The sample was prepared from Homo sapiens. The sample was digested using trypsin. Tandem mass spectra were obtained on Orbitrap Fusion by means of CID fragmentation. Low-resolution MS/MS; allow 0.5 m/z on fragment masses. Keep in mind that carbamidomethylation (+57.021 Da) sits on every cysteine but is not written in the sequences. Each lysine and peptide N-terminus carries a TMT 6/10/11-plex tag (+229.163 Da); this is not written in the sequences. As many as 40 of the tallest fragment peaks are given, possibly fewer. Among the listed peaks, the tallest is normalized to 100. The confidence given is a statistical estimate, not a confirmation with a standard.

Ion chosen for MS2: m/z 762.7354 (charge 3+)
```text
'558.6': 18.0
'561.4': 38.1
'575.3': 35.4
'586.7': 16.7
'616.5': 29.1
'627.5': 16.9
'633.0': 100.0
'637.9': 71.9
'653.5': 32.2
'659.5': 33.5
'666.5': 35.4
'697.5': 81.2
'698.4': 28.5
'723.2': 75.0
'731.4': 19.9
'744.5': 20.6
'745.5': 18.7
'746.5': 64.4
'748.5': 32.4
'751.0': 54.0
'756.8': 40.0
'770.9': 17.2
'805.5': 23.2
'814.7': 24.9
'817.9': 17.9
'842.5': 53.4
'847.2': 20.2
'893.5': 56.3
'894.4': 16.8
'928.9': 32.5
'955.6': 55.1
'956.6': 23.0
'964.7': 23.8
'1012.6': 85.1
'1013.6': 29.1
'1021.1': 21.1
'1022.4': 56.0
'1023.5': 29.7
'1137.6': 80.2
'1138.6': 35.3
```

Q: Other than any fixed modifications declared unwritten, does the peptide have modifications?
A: The answer is no.

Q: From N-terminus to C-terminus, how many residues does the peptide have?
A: 19 residues in total.

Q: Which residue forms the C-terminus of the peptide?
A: Arginine (R)

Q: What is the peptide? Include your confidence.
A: LVSSPELGHDEFSTQALAR
Confidence in the match: near certain, 99%

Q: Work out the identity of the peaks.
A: b9^2+ at 575.3, y16^3+ at 586.7, b4 at 616.5, b10^2+ at 633.0, y11^2+ at 637.9, y6 at 659.5, y12^2+ at 666.5, b11^2+ at 697.5, y13^2+ at 723.2, y7 at 746.5, prec-H2O^3+ at 756.8, b12^2+ at 770.9, b13-H2O^2+ at 805.5, b13^2+ at 814.7, b6 at 842.5, y8 at 893.5, y8 isotope at 894.4, b15^2+ at 928.9, b7 at 955.6, b7 isotope at 956.6, b16^2+ at 964.7, b8 at 1012.6, b8 isotope at 1013.6, b17^2+ at 1021.1, y9 at 1022.4, y9 isotope at 1023.5, y10 at 1137.6, y10 isotope at 1138.6